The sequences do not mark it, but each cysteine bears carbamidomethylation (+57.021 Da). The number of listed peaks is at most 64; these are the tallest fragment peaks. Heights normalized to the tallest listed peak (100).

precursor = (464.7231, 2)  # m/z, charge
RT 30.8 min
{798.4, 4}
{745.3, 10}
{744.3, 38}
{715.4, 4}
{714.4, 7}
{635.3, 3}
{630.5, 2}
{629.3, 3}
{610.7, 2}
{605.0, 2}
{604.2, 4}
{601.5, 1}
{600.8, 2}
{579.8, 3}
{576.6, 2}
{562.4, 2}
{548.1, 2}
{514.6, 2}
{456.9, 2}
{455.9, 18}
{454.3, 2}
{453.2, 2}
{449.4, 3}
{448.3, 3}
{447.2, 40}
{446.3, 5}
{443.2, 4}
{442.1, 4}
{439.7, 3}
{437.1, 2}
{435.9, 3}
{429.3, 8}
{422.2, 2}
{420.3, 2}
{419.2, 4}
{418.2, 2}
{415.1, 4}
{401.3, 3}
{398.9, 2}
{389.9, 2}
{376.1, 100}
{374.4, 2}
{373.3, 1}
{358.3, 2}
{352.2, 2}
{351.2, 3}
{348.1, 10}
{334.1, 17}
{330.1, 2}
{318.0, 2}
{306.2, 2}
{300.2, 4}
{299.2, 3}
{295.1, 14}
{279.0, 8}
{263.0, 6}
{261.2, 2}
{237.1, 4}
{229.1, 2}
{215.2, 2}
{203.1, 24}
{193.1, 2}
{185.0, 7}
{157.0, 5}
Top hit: ALDDYGFK, probability 99%
Modifications: none
Monoisotopic mass: 927.4338 Da
Error: -2.3 ppm
Explained intensity: 27%
Cleavages seen: 6 of 7
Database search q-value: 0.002
Protein match: 3-isopropylmalate dehydratase small subunit (leuD, P94568)
Measured neutral mass: 927.432 Da
Cleavage: one end was not made by the enzyme
Explained peaks: 157.0: a2, 185.0: b2, 300.2: b3, 334.1: y3-NH3, 351.2: y3, 415.1: b4, 429.3: y7++, 455.9: parent-H2O++, 629.3: y5, 635.3: b6, 744.3: y6, 745.3: y6 iso1

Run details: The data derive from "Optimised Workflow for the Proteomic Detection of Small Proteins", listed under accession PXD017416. This one is from Bacillus subtilis subsp. subtilis str. 168. Sample conditions: strain: 168 trp+; material: cells (intracellular proteins); extract: Lys-C digest; method: LTQ Orbitrap Elite, CID. For these spectra the fragmentation method was CID. Fragment m/z values are accurate only to about 0.5.